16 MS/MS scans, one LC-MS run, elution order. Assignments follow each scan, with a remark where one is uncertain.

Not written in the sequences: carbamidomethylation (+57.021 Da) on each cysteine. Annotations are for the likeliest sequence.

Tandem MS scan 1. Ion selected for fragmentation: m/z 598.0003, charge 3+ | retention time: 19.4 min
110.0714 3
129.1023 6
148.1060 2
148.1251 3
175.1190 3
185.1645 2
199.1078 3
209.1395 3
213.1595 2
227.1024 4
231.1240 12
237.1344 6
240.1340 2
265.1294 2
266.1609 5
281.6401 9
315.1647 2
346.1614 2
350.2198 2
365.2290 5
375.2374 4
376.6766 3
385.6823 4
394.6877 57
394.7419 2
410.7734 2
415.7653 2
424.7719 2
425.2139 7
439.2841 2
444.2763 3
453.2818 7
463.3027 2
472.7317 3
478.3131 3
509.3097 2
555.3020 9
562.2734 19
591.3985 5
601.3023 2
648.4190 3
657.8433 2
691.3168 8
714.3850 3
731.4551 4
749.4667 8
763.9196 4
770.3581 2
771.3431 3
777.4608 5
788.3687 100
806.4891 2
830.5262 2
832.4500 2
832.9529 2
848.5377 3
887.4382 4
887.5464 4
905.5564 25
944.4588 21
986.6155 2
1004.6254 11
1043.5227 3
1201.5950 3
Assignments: 175.1190 [y1], 1201.5950 [y11], 601.3023 [y11++], 657.8433 [y12++], 714.3850 [y13++], 237.1344 [b2], 365.2290 [b3], 478.3131 [b4], 591.3985 [b5], 648.4190 [b6], 209.1395 [a2], 110.0714 [H immonium]
Sequence: HVKILGPLAPEM(+15.99)IDSR (90%)
Elemental formula: C79H134N22O23S
Cleavages seen: 6 of 15
Species: Homo sapiens
Order taken from the database: H1-V2, P7-S15

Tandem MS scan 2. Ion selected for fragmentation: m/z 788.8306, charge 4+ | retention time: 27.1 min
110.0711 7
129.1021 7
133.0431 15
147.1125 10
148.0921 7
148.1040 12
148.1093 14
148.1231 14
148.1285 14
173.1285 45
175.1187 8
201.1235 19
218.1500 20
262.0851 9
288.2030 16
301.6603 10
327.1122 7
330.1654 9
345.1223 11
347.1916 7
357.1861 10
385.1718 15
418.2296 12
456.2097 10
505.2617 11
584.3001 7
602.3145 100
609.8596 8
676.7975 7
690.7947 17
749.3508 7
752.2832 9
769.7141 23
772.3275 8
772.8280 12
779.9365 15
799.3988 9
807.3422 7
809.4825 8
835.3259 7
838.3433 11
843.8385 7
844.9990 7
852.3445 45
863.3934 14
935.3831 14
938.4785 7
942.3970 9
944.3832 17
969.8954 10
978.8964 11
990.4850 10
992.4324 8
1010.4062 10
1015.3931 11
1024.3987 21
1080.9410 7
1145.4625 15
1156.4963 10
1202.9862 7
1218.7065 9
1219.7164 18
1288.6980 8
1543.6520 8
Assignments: 147.1125 [y1], 218.1500 [y2], 347.1916 [y3], 418.2296 [y4], 505.2617 [y5], 602.3145 [y6], 301.6603 [y6++], 749.3508 [y7], 863.3934 [y8], 992.4324 [y9], 676.7975 [y12++], 201.1235 [b2], 330.1654 [b3], 942.3970 [b8], 1156.4963 [b10], 690.7947 [b12++], 1543.6520 [b13], 772.3275 [b13++], 852.3445 [b14++], 944.3832 [b16++], 1024.3987 [b17++], 1080.9410 [b18++], 1145.4625 [b19++], 129.1021 [y1-H2O], 584.3001 [y6-H2O], 799.3988 [y8-CH4SO], 935.3831 [b16-H2O++], 1015.3931 [b17-H2O++], 173.1285 [a2], 772.8280 [p-CH4SO++++], 262.0851 [int NM(+15.99)], 327.1122 [int CPS-H2O], 345.1223 [int CPS], 385.1718 [int PSAE], 456.2097 [int PSAEA], 110.0711 [H immonium], 133.0431 [C(cam) immonium]
Sequence: SLECVSHEVDSHYCPSCLENM(+15.99)PSAEAK (99%)
Elemental formula: C128H198N36O49S4
Cleavages seen: 19 of 26
Species: Homo sapiens
Order taken from the database: S1-L2, C4-E8, V9-D10, S11-H12

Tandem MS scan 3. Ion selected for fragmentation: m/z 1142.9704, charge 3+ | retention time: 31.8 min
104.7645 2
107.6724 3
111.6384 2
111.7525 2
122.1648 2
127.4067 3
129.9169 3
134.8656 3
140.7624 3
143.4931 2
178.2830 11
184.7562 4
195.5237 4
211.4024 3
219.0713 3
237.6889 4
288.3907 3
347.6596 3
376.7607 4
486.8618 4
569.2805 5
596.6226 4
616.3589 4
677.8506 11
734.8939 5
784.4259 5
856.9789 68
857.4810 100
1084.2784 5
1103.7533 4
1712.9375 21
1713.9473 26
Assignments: 1713.9473 [b15], 857.4810 [b15++]
Sequence: KNEVFIDVIESVNLLVNANGSVLLSEIVGTIK (40%)

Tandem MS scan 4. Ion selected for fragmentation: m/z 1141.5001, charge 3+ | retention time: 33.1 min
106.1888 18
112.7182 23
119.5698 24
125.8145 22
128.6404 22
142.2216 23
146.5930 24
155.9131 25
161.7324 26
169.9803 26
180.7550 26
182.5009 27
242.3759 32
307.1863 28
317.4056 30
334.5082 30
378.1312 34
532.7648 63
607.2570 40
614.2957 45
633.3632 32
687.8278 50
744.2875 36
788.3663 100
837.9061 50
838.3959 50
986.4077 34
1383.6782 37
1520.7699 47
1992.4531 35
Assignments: 607.2570 [y5], 986.4077 [y8], 532.7648 [b10++], 614.2957 [b11++], 687.8278 [b12++], 788.3663 [b14++], 837.9061 [b15++], 744.2875 [y12-NH3++]
Sequence: RVSQGHNGDLYFSNVMLQDM(+15.99)QTDYSCNAR (65%); RVSQGHNGDLYFSNVM(+15.99)LQDMQTDYSCNAR (25%)
Localization is not certain.
Species: Homo sapiens

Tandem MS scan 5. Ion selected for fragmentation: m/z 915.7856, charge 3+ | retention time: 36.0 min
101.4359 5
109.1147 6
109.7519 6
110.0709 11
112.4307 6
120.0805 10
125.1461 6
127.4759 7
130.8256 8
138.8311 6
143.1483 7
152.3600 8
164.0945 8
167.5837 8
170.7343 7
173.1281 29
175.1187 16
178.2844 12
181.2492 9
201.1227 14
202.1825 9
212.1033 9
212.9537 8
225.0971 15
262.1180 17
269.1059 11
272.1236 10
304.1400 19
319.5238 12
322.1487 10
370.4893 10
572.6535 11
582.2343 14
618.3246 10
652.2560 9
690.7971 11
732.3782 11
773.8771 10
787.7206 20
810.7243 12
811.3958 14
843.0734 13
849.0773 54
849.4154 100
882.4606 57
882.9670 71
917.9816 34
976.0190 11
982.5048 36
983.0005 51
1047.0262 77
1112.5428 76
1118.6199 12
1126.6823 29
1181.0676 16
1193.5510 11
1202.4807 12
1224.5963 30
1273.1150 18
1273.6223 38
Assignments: 175.1187 [y1], 618.3246 [y6], 882.4606 [y15++], 917.9816 [y16++], 982.5048 [y17++], 1047.0262 [y18++], 1112.5428 [y19++], 1181.0676 [y20++], 1224.5963 [y21++], 1273.1150 [y22++], 849.0773 [y22+++], 201.1227 [b2], 173.1281 [a2], 304.1400 [int PSH-H2O], 322.1487 [int PSH], 582.2343 [int PSHME], 110.0709 [H immonium], 120.0805 [F immonium], 849.4154 [y22+++ 13C], 882.9670 [y15++ 13C], 983.0005 [y17++ 13C], 1273.6223 [y22++ 13C]
Sequence: SLPSHMEEAPNVFQLYQRPTSASR (90%)
Elemental formula: C119H185N35O38S
Cleavages seen: 10 of 23
Species: Homo sapiens
Order taken from the database: S1-L2, P10-R18, P19-S23

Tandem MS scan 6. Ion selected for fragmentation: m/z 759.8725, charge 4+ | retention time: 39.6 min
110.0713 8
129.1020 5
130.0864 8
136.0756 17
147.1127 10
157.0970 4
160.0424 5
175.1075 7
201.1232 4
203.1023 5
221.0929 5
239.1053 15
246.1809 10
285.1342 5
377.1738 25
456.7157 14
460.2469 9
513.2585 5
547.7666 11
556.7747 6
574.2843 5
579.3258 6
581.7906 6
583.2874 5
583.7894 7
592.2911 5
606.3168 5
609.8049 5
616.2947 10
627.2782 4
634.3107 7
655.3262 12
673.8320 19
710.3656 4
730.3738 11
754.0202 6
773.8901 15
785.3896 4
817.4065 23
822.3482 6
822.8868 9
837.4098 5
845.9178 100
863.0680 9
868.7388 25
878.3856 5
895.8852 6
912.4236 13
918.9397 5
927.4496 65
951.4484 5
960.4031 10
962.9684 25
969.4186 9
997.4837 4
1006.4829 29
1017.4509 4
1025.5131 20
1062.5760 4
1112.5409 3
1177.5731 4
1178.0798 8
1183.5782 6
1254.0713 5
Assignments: 878.3856 [y7], 574.2843 [y9++], 609.8049 [y10++], 730.3738 [y12++], 773.8901 [y13++], 817.4065 [y14++], 927.4496 [y16++], 962.9684 [y17++], 1006.4829 [y18++], 579.3258 [b5], 710.3656 [b6], 912.4236 [b8], 456.7157 [b8++], 1025.5131 [b9], 513.2585 [b9++], 1112.5409 [b10], 556.7747 [b10++], 1183.5782 [b11], 592.2911 [b11++], 1017.4509 [y8-NH3], 918.9397 [y16-NH3++], 997.4837 [y18-H2O++], 547.7666 [b10-H2O++], 583.2874 [b11-H2O++], 201.1232 [int LS], 221.0929 [int YG], 110.0713 [H immonium], 136.0756 [Y immonium], 583.7894 [b11-H2O++ 13C]
Sequence: KHEALMSDLSAYGSSIQALREQAQSCR (99%)
Elemental formula: C125H206N40O44S2
Cleavages seen: 12 of 26
Species: Homo sapiens
Order taken from the database: K1-L5, S7-D8, Y12-G13, I16-Q17, L19-R20, E21-R27

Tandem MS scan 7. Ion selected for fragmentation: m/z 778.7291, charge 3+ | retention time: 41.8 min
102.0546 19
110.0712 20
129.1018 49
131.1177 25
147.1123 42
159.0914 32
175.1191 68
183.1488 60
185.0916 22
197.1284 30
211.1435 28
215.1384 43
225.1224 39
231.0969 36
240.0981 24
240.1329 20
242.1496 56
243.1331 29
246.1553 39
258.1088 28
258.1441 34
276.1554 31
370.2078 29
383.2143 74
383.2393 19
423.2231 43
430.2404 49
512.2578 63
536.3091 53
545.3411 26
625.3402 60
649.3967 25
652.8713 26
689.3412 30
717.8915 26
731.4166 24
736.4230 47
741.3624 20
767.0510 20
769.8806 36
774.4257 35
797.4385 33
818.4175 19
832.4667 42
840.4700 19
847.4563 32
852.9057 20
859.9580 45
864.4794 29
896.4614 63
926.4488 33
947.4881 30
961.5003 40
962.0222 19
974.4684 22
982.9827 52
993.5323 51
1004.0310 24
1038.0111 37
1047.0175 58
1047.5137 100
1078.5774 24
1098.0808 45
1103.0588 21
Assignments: 147.1123 [y1], 276.1554 [y2], 545.3411 [y4], 731.4166 [y5], 832.4667 [y6], 961.5003 [y7], 852.9057 [y13++], 926.4488 [y14++], 982.9827 [y15++], 1047.0175 [y16++], 242.1496 [b2], 370.2078 [b3], 129.1018 [y1-H2O], 258.1441 [y2-H2O], 974.4684 [y15-NH3++], 1038.0111 [y16-H2O++], 225.1224 [b2-NH3], 102.0546 [E immonium], 159.0914 [W immonium], 1047.5137 [y16++ 13C]
Sequence: LQQLFRDVEDEETWIREK (99%)
Elemental formula: C103H160N28O34
Cleavages seen: 10 of 17
Species: Homo sapiens
Order taken from the database: L1-Q2, R6-E11, I15-R16

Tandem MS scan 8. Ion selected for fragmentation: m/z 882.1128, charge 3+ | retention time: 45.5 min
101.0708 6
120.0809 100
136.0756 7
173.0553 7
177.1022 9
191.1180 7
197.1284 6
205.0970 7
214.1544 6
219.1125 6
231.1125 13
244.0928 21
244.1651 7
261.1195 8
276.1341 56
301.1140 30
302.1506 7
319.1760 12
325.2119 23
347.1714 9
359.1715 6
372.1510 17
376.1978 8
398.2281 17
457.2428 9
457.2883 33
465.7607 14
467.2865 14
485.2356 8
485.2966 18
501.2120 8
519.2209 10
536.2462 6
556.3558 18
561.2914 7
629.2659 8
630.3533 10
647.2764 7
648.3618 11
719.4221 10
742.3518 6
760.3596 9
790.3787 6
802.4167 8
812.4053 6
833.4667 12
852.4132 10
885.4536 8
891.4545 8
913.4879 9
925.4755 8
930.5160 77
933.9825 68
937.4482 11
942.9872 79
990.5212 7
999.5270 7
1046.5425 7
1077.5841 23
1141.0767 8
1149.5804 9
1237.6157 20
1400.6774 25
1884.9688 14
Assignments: 347.1714 [y3], 999.5270 [y19++], 301.1140 [b3], 647.2764 [b6], 760.3596 [b7], 1884.9688 [b18], 942.9872 [b18++], 1149.5804 [b22++], 990.5212 [y19-H2O++], 629.2659 [b6-H2O], 742.3518 [b7-H2O], 933.9825 [b18-H2O++], 1141.0767 [b22-NH3++]
Sequence: NGEKMSINAEEVVVGDLVEVKGGDR (60%)

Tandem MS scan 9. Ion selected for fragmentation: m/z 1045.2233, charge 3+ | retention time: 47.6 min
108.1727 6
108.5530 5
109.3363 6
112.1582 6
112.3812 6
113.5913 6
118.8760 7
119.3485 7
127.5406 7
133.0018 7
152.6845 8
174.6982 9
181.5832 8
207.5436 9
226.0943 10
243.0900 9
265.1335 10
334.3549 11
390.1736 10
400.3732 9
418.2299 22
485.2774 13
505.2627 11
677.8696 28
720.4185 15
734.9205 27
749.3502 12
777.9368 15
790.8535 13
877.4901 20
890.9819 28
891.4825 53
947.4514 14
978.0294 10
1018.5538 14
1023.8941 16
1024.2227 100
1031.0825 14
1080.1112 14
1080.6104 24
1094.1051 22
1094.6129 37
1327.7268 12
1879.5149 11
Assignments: 418.2299 [y4], 505.2627 [y5], 749.3502 [y7], 947.4514 [y9], 485.2774 [b8++], 677.8696 [b12++], 777.9368 [b14++], 890.9819 [b16++], 1094.1051 [b20++], 1023.8941 [p-CH4SO+++], 891.4825 [b16++ 13C], 1094.6129 [b20++ 13C]
Sequence: RRETEALLQSIGISPEPPLVPTPM(+15.99)SPSSK (90%)
Elemental formula: C136H229N37O45S
Cleavages seen: 8 of 28
Order taken from the database: R1-L8, Q9-G12, I13-S14, P15-E16, P17-V20, P21-T22, P23-M24, P26-K29

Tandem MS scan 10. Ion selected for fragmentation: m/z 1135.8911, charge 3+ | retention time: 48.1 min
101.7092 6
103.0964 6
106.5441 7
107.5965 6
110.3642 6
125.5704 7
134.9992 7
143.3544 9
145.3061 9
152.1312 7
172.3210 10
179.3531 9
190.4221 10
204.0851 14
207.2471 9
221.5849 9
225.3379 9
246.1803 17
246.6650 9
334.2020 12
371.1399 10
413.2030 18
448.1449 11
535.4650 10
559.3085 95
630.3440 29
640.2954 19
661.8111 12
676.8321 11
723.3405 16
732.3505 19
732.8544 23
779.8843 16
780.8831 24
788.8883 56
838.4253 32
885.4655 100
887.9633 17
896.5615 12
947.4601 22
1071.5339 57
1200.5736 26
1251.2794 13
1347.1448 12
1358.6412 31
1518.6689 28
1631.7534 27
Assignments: 246.1803 [y2], 559.3085 [y5], 630.3440 [y6], 885.4655 [y9], 1071.5339 [y11], 1200.5736 [y12], 1358.6412 [y14], 1518.6689 [y15], 1631.7534 [y16], 947.4601 [b9], 732.3505 [b14++], 788.8883 [b15++], 838.4253 [b16++], 887.9633 [b17++], 723.3405 [b14-H2O++], 779.8843 [b15-H2O++], 413.2030 [int PTDV], 732.8544 [b14++ 13C]
Sequence: VGVYNNKGDGPFSQIVVICSAEGEPSAAPTDVK (90%)
Elemental formula: C148H233N39O51S
Cleavages seen: 13 of 32
Species: Homo sapiens
Order taken from the database: V1-D9, G10-Q14, S20-A21, G23-E24, P25-A27, P29-D31, V32-K33

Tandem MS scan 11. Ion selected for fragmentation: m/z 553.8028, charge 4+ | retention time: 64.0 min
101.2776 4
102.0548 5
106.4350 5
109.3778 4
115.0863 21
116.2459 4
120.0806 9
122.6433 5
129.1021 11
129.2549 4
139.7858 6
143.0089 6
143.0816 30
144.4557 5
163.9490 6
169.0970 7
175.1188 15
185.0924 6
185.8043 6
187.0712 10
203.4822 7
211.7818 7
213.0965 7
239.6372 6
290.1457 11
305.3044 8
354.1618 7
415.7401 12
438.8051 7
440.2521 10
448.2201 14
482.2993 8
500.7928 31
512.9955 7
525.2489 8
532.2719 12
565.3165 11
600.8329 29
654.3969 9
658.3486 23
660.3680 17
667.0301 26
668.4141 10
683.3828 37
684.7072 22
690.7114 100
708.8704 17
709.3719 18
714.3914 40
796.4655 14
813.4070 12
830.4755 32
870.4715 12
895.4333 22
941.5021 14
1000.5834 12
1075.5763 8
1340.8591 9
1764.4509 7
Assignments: 175.1188 [y1], 290.1457 [y2], 532.2719 [y4], 660.3680 [y5], 830.4755 [y7], 415.7401 [y7++], 1000.5834 [y9], 500.7928 [y9++], 565.3165 [y10++], 600.8329 [y11++], 658.3486 [y12++], 708.8704 [y13++], 667.0301 [y18+++], 690.7114 [y19+++], 714.3914 [y20+++], 143.0816 [b2], 683.3828 [b7], 796.4655 [b8], 440.2521 [b9-H2O++], 115.0863 [a2], 187.0712 [int DA], 102.0548 [E immonium], 709.3719 [y13++ 13C]
Sequence: AAALRAEITDAEGLGLKLEDR (99%)
Elemental formula: C94H162N28O33
Cleavages seen: 14 of 20
Species: Homo sapiens
Order taken from the database: L4-E7, G13-L14, G15-L16, L18-E19

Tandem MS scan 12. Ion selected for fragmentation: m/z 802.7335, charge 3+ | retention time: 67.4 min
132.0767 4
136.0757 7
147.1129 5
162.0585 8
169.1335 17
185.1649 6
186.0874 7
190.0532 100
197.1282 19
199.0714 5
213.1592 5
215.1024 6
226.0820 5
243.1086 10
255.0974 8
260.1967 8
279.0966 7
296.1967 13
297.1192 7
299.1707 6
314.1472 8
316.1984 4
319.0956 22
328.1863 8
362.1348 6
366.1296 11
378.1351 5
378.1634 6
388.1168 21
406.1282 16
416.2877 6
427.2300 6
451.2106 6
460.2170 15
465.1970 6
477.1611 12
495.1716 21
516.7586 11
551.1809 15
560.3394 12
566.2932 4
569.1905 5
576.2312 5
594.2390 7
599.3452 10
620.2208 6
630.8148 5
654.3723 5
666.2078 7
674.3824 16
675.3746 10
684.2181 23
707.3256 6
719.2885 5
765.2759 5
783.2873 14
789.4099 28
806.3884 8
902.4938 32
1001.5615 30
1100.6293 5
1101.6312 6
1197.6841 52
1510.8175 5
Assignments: 147.1129 [y1], 260.1967 [y2], 416.2877 [y4], 560.3394 [y6], 674.3824 [y7], 789.4099 [y8], 902.4938 [y9], 1001.5615 [y10], 1100.6293 [y11], 1197.6841 [y12], 599.3452 [y12++], 1510.8175 [y15], 190.0532 [b1], 319.0956 [b2], 406.1282 [b3], 569.1905 [b4], 684.2181 [b5], 783.2873 [b6], 654.3723 [y13-H2O++], 255.0974 [b2-CH4SO], 388.1168 [b3-H2O], 551.1809 [b4-H2O], 620.2208 [b5-CH4SO], 666.2078 [b5-H2O], 719.2885 [b6-CH4SO], 765.2759 [b6-H2O], 162.0585 [a1], 378.1351 [a3], 169.1335 [int PV-CO], 185.1649 [int VI-CO], 186.0874 [int AN], 197.1282 [int PV], 213.1592 [int VI], 215.1024 [int DV], 243.1086 [int NQ], 279.0966 [int YD], 296.1967 [int PVV], 299.1707 [int IAN], 314.1472 [int ANQ], 328.1863 [int DVI], 366.1296 [int SYD], 378.1634 [int YDV], 427.2300 [int IANQ], 465.1970 [int SYDV], 495.1716 [int ESYD], 136.0757 [Y immonium], 1101.6312 [y11 13C]
Sequence: (+42.01)-M(+15.99)ESYDVIANQPVVIDNGSGVIK (99%)
Elemental formula: C104H168N26O37S
Cleavages seen: 17 of 21
Species: Homo sapiens
Order taken from the database: A8-Q10, G17-S18, G19-V20

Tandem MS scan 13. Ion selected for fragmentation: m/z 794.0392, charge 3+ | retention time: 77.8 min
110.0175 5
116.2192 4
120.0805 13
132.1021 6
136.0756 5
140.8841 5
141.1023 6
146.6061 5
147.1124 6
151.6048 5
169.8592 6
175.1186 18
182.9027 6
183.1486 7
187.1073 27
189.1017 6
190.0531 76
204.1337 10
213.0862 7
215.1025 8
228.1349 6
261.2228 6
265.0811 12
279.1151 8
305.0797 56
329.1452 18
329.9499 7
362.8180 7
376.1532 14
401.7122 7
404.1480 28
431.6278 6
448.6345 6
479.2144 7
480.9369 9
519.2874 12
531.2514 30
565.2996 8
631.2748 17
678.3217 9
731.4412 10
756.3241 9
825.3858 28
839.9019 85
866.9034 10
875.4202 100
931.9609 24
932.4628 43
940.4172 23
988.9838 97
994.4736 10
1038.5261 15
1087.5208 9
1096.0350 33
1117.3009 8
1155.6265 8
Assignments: 175.1186 [y1], 531.2514 [y5], 678.3217 [y6], 825.3858 [y7], 940.4172 [y8], 839.9019 [y14++], 875.4202 [y15++], 931.9609 [y16++], 988.9838 [y17++], 1038.5261 [y18++], 1096.0350 [y19++], 190.0531 [b1], 305.0797 [b2], 404.1480 [b3], 631.2748 [b5], 866.9034 [y15-NH3++], 1087.5208 [y19-NH3++], 376.1532 [a3], 187.1073 [int DV-CO], 215.1025 [int DV], 228.1349 [int NI], 329.1452 [int DVN], 120.0805 [F immonium], 932.4628 [y16++ 13C]
Sequence: (+42.01)-M(+15.99)DVNIAPLRAWDDFFPGSDR (99%)
Elemental formula: C106H154N28O33S
Cleavages seen: 11 of 19
Species: Homo sapiens
Order taken from the database: P7-D12, P16-D19

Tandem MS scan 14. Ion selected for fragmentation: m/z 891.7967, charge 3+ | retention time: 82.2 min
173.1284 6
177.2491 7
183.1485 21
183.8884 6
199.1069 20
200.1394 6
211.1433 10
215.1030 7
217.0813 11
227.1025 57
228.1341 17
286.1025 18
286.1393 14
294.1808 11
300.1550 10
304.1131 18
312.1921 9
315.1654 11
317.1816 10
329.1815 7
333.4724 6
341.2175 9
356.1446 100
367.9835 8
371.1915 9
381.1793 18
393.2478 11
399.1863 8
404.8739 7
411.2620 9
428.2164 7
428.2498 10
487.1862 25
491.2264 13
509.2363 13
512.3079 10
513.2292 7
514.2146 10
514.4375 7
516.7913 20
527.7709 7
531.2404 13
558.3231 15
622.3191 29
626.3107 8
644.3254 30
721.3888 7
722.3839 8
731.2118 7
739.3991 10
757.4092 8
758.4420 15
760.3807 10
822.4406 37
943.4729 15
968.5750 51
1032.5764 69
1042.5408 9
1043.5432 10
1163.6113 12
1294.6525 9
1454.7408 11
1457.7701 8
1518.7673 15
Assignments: 381.1793 [y3], 509.2363 [y4], 622.3191 [y5], 721.3888 [y6], 822.4406 [y7], 1032.5764 [y9], 516.7913 [y9++], 1163.6113 [y10], 1518.7673 [y13], 217.0813 [b2], 304.1131 [b3], 531.2404 [b5], 644.3254 [b6], 757.4092 [b7], 943.4729 [b9], 1042.5408 [b10], 317.1816 [y3-CH4SO], 491.2264 [y4-H2O], 558.3231 [y5-CH4SO], 758.4420 [y7-CH4SO], 968.5750 [y9-CH4SO], 286.1025 [b3-H2O], 399.1863 [b4-H2O], 513.2292 [b5-H2O], 514.2146 [b5-NH3], 626.3107 [b6-H2O], 739.3991 [b7-H2O], 183.1485 [int LP-CO], 199.1069 [int PE-CO], 200.1394 [int IN-CO], 211.1433 [int LP], 215.1030 [int DV], 227.1025 [int PE], 228.1341 [int IN], 286.1393 [int ADV], 294.1808 [int PIT-H2O], 300.1550 [int LAD], 312.1921 [int PIT], 315.1654 [int SIN], 329.1815 [int LQS], 341.2175 [int INI], 356.1446 [int PEE], 411.2620 [int PITV], 428.2498 [int SINI], 487.1862 [int PEEM], 1043.5432 [b10 13C]
Sequence: TDSINILADVLPEEMPITVLQSM(+15.99)K (99%)
Elemental formula: C116H197N27O40S2
Cleavages seen: 15 of 23
Species: Homo sapiens
Order taken from the database: T1-D2, I4-N5, A8-D9, P12-E14, P16-I17, S22-K24

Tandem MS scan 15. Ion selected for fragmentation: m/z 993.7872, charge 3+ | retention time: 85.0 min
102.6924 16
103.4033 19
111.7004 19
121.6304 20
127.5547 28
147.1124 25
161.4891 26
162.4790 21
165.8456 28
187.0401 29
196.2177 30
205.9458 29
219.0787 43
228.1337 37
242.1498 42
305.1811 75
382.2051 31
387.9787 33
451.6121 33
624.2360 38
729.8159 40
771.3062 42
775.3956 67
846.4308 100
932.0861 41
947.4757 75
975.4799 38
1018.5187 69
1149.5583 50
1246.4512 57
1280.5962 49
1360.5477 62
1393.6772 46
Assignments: 147.1124 [y1], 305.1811 [y3], 775.3956 [y7], 846.4308 [y8], 947.4757 [y9], 1018.5187 [y10], 1149.5583 [y11], 1280.5962 [y12], 1393.6772 [y13], 219.0787 [b2], 624.2360 [b5], 771.3062 [b6], 1246.4512 [b11], 228.1337 [int VQ], 242.1498 [int QI]
Sequence: AM(+15.99)EEFFSDSGELVQIMMATANENLSAK (99%)
Elemental formula: C126H199N31O46S3
Cleavages seen: 13 of 26
Species: Homo sapiens
Order taken from the database: A1-M2, E3-F5, S7-E11, L12-Q14, N21-L24, S25-A26

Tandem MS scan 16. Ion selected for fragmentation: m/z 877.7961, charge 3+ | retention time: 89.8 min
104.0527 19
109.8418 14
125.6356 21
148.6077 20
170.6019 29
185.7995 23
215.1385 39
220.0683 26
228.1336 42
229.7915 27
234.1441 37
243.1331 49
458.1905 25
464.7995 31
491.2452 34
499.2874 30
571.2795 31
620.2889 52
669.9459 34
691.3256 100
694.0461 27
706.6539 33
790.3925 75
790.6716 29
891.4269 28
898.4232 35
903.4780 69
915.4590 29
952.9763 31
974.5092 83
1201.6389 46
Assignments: 234.1441 [y2], 491.2452 [y4], 620.2889 [y5], 691.3256 [y6], 790.3925 [y7], 903.4780 [y8], 974.5092 [y9], 1201.6389 [y11], 243.1331 [b2], 915.4590 [b8], 215.1385 [a2], 228.1336 [int LN], 458.1905 [int AEQE], 104.0527 [M immonium]
Sequence: LEMNTLNVMLGTLNLALVAEQESK (90%)
Elemental formula: C113H195N29O38S2
Cleavages seen: 10 of 23
Species: Homo sapiens
Order taken from the database: L1-E2, M3-V8, M9-L13, N14-L15, Q21-E22, S23-K24

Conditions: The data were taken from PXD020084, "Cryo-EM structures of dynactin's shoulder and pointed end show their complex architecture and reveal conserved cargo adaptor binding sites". Sample from Homo sapiens. Digested with trypsin. Tandem mass spectra were obtained on Orbitrap Fusion Lumos.